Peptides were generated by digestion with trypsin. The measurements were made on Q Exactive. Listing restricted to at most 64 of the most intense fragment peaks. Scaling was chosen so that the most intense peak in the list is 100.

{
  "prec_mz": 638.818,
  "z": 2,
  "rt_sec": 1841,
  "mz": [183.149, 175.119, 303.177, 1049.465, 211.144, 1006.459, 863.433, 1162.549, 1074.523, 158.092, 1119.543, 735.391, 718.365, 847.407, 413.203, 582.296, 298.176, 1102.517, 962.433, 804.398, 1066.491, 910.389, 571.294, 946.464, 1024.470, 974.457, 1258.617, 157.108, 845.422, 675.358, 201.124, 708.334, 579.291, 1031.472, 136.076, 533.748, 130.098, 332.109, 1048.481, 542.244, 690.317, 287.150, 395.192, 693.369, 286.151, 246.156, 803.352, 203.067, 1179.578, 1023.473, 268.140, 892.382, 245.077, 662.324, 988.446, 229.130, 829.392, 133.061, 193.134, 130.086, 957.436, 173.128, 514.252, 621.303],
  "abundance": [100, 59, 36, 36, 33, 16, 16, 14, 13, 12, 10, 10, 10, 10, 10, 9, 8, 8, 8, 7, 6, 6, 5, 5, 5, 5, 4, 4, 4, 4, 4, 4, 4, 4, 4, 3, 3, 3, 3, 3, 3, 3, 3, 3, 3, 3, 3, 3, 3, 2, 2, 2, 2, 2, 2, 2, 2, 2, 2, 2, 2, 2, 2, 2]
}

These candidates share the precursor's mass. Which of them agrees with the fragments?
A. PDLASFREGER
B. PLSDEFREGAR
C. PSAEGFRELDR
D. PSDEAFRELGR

Answer: B

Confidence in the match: 0.99
Fragment ions: 183.149 a(2); 175.119 y(1); 303.177 y(3); 1049.465 y(9)-NH3; 211.144 b(2); 1162.549 y(10)-NH3; 1074.523 a(10); 158.092 y(1)-NH3; 735.391 y(6); 718.365 y(6)-NH3; 847.407 y(7)-NH3; 413.203 b(4); 298.176 b(3); 1102.517 b(10); 962.433 y(8)-NH3; 1066.491 y(9); 571.294 y(5)-NH3; 946.464 a(8); 974.457 b(8); 157.108 y(1)-H2O; 845.422 b(7); 201.124 internal-LS; 1031.472 b(9); 533.748 y(9)++; 332.109 internal-SDE; 1048.481 y(9)-H2O; 542.244 b(5); 395.192 b(4)-H2O; 286.151 y(3)-NH3; 246.156 y(2); 203.067 internal-SD; 1179.578 y(10); 245.077 internal-DE; 229.130 y(2)-NH3; 193.134 b(2)-H2O; 957.436 b(8)-NH3; 173.128 internal-LS-CO; 514.252 a(5)